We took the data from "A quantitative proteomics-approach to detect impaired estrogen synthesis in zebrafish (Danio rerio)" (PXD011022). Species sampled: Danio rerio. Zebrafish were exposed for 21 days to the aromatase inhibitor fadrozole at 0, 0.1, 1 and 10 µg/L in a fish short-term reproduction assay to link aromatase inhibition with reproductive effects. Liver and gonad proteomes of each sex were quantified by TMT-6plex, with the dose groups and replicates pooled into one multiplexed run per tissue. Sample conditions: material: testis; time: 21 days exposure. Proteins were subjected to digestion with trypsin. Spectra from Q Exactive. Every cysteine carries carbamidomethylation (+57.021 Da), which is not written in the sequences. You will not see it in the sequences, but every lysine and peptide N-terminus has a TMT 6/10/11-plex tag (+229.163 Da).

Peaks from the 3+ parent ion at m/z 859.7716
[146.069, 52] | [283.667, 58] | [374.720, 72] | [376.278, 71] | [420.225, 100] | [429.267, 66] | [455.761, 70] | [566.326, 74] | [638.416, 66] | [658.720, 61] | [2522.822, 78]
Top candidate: QAHLCVLAANCDEPMYVK
Confidence in the match: fairly confident, 90%
Close rivals: none
Modified residues: only the fixed ones | Formula: C106[13C]8H183N27[15N]2O32S3 | Theoretical neutral mass: 2576.2955 Da | Mass error: -1.0 ppm | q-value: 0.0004 | Protein: 40S ribosomal protein S12 (rps12, Q6PC90) | Residues: 46-63 | Taxon: Danio rerio | Measured neutral mass: 2576.293 Da | Residues whose order the peaks leave open: Q1-A2, L4-C5, V6-M15, Y16-V17
Peak assignments:
283.67  b3++
376.28  y1
420.23  b5++
429.27  b2
566.33  b3
638.42  y3